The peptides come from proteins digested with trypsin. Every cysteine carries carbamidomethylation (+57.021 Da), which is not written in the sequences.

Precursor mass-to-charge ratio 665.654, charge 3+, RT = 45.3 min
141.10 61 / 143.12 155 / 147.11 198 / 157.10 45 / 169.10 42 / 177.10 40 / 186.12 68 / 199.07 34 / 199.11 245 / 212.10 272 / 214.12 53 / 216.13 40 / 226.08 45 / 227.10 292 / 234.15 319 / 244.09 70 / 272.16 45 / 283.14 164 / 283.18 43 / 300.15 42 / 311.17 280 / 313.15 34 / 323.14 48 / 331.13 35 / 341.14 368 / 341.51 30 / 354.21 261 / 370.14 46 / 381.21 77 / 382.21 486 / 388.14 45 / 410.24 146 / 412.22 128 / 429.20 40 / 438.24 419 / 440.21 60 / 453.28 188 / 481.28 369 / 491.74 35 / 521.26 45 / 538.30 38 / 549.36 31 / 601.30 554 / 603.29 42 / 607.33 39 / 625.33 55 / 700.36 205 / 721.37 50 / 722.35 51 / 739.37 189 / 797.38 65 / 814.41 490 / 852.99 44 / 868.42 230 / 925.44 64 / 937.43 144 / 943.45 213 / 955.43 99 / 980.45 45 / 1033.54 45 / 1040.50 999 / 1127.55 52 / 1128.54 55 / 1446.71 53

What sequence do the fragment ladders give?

Neutral precursor mass: 1993.940 Da, from m/z 665.654 at charge 3+.

The y ions, taken from the C-terminus, build up from water plus a proton (19.018):
y1 147.11: +128.09 = K
y2 234.15: +87.04 = S
y3 381.21: +147.06 = F
y4 438.24: +57.03 = G
y5 601.30: +163.06 = Y
y6 700.36: +99.06 = V
y7 814.41: +114.05 = N
y8 943.45: +129.04 = E
y9 1040.50: +97.05 = P
y10 1127.55: +87.05 = S
Spacing between the final y ion and MH+: 867.40 = an unread stretch

We read the b series from the N-terminus, starting from a proton (1.007):
b2 169.10: +168.09 = a gap that could be A + P
b3 283.14: +114.04 = N
b4 382.21: +99.07 = V
b5 481.28: +99.07 = V
b6 538.30: +57.02 = G
b7 625.33: +87.03 = S
b8 739.37: +114.04 = N
b9 868.42: +129.05 = E

Result: (168.09 Da)NVVGSNESPENVYGFSK, incomplete where a mass is shown.

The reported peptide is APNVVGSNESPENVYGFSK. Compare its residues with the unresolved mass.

168.09 = AP (calculated 168.090)
Calculated mass 1993.938 Da; observed 1993.940 Da.

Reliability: very strong
Annotation: 141.10 a2; 147.11 y1; 157.10 internal-VG; 169.10 b2; 186.12 internal-NV-CO; 199.11 internal-PE-CO; 212.10 internal-PN; 214.12 internal-NV; 216.13 y2-H2O; 226.08 internal-NE-H2O; 227.10 internal-PE; 234.15 y2; 244.09 internal-NE; 283.14 b3; 311.17 internal-PNV; 323.14 internal-PEN-H2O; 331.13 internal-SNE; 341.14 internal-PEN; 354.21 a4; 381.21 y3; 382.21 b4; 388.14 internal-GSNE; 410.24 internal-PNVV; 438.24 y4; 440.21 internal-PENV; 453.28 a5; 481.28 b5; 538.30 b6; 601.30 y5; 607.33 b7-H2O; 625.33 b7; 700.36 y6; 721.37 b8-H2O; 722.35 b8-NH3; 739.37 b8; 797.38 y7-NH3; 814.41 y7; 868.42 b9; 925.44 y8-H2O; 937.43 b10-H2O; 943.45 y8; 1040.50 y9; 1127.55 y10